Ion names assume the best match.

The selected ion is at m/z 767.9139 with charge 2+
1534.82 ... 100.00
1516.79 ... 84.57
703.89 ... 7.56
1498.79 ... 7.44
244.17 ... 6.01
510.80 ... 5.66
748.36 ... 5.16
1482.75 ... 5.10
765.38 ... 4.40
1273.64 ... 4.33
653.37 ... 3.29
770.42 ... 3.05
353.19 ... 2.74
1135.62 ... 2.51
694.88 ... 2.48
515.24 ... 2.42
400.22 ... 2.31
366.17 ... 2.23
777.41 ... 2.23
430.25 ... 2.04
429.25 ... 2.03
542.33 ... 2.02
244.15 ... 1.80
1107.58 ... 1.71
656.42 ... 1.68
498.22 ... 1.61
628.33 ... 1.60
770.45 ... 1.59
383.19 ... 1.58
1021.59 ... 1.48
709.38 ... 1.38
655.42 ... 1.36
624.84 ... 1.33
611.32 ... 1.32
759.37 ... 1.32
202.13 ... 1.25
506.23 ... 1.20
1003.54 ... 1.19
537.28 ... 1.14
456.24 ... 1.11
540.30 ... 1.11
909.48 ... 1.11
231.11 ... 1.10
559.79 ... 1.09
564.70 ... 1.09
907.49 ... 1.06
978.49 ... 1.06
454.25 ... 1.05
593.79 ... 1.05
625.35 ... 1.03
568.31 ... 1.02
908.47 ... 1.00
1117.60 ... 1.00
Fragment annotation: 244.17 [y(2)]; 429.25 [y(4)]; 542.33 [y(5)]; 655.42 [y(6)]; 770.45 [y(7)]; 907.49 [y(8)]; 454.25 [y(8)++]; 510.80 [y(9)++]; 1135.62 [y(10)]; 568.31 [y(10)++]; 624.84 [y(11)++]; 653.37 [y(12)++]; 703.89 [y(13)++]; 400.22 [b(4)]; 515.24 [b(5)]; 628.33 [b(6)]; 765.38 [b(7)]; 383.19 [b(7)++]; 1003.54 [y(9)-NH3]; 1117.60 [y(10)-H2O]; 559.79 [y(10)-NH3++]; 694.88 [y(13)-H2O++]; 498.22 [b(5)-NH3]; 611.32 [b(6)-NH3]; 748.36 [b(7)-NH3]; 1273.64 [b(12)-H2O]; 1534.82 [parent]; 456.24 [internal DIIN]
Putative peptide: QTGLDLHDIINAPK
Estimated confidence: confident, 99%
Modified residues: none; Molecular formula: C67H111N19O22; Mass error: -1.2 ppm; Intensity explained: 56%; Bond coverage: 11 of 13; Protein's organism: Saccharomyces cerevisiae; Neutral mass: 1533.813 Da; Residues the ladder does not order: N11-A12, P13-K14

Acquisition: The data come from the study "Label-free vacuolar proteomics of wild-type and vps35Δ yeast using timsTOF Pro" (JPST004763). The origin of the sample is Saccharomyces cerevisiae. Recorded for this sample: strain: BY4741; material: isolated vacuoles; genotype: vps35 deletion; time: stationary phase. Protease used: trypsin. The instrument was timsTOF Pro.